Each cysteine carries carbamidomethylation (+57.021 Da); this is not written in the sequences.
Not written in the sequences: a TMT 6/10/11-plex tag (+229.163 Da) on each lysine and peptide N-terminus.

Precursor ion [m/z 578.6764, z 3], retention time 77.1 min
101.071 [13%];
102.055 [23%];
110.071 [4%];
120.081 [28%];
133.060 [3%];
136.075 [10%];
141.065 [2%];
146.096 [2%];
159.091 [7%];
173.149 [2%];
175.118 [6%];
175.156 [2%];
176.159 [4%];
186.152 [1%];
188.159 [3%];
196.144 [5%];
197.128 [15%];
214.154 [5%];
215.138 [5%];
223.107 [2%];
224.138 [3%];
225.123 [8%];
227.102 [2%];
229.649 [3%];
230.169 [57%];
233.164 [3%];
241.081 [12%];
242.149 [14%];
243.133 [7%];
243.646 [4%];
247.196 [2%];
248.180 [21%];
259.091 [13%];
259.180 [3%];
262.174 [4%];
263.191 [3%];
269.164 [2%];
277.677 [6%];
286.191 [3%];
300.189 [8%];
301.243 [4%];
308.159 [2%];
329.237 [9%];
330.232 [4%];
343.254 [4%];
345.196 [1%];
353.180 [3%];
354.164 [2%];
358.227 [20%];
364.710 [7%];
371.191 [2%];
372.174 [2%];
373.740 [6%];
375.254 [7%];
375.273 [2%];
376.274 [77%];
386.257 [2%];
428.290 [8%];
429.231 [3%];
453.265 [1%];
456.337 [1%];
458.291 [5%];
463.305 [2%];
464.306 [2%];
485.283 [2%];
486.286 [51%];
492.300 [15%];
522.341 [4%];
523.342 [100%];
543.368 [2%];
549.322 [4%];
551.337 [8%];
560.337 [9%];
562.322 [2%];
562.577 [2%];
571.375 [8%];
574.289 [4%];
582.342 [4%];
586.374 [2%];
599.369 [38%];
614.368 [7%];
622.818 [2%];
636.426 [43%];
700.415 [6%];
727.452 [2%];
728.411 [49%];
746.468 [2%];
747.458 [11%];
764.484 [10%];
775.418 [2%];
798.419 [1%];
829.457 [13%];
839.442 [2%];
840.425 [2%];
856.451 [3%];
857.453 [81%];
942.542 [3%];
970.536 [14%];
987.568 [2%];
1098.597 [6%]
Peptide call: QQLEELQLFK
Estimated probability: 99%
Molecular formula: C74[13C]8H134N16[15N]2O22; Precursor error: -3.2 ppm; Matched intensity: 74%; Backbone bonds with an ion: 9 of 9; Taxon: Mus musculus
Assignments: 523.342 [y(2)+]; 857.453 [b(5)+]; 376.274 [y(1)+]; 230.169 [cleaved tag]; 486.286 [b(2)+]; 728.411 [b(4)+]; 636.426 [y(3)+]; 599.369 [b(3)+]; 120.081 [imm(F)]; 102.055 [imm(E)]; 358.227 [b(1)+]; 970.536 [b(6)+]; 242.149 [int QL]; 101.071 [imm(Q)]; 259.091 [int EE]; 829.457 [a(5)+]; 241.081 [int EE-H2O]; 747.458 [y(4)-NH3+]; 764.484 [y(4)+]; 571.375 [a(3)+]; 225.123 [int LE-H2O]; 243.133 [int LE]; 700.415 [a(4)+]; 1098.597 [b(7)+]; 214.154 [int QL-CO]; 215.138 [int LE-CO]; 458.291 [a(2)+]; 262.174 [y(2)++]; 330.232 [a(1)+]; 582.342 [b(3)-NH3+]; 942.542 [a(6)+]; 353.180 [int QLE-H2O]; 354.164 [int LEE-H2O]; 372.174 [int LEE]; 839.442 [b(5)-H2O+]; 840.425 [b(5)-NH3+]; 371.191 [int QLE]; 746.468 [y(4)-H2O+]

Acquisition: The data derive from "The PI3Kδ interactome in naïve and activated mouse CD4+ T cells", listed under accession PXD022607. Sampled organism(s): Mus musculus. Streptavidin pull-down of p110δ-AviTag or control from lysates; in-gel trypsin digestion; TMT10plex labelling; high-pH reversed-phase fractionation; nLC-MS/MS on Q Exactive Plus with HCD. Conditions of this sample: material: CD4+ T cell blasts; extract: streptavidin affinity purification; mixed: p110δ-AviTag vs control pull-down, unstimulated vs TCR-stimulated. Digestion protease: trypsin. The fragmentation method was HCD, and the measurements were made on Q Exactive Plus.